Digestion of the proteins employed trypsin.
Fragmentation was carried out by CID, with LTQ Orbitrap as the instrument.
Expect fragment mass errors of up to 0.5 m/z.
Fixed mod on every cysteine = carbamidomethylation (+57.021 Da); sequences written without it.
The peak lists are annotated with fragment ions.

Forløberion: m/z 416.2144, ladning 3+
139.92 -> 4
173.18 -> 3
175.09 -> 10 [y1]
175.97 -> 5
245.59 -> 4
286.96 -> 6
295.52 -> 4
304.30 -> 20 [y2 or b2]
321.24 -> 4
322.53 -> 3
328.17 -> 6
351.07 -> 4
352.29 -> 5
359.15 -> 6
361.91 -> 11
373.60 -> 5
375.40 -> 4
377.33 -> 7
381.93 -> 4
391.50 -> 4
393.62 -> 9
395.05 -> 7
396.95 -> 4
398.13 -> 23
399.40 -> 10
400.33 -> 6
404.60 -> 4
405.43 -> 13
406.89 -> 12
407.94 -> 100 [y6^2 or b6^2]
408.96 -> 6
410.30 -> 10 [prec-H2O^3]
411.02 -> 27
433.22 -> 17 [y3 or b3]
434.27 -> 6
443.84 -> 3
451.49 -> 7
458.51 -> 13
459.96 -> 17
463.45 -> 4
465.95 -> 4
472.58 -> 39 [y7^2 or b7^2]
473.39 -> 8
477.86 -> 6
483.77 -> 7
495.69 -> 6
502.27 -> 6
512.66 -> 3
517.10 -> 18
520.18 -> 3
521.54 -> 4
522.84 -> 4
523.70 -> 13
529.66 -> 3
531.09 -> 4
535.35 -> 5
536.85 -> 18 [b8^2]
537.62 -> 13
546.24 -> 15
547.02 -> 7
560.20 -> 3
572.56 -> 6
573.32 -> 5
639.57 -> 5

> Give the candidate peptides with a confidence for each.
FREPQREER
P(correct): 0.99
Alternative assignments: n/a

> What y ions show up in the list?
y1.

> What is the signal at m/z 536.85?
The ion b8^2 gives the peak at m/z 536.85; it corresponds to the first 8 residues (FREPQREE), charge 2+.

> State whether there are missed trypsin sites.
2 left uncut: after R2 and R6.

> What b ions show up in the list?
b8.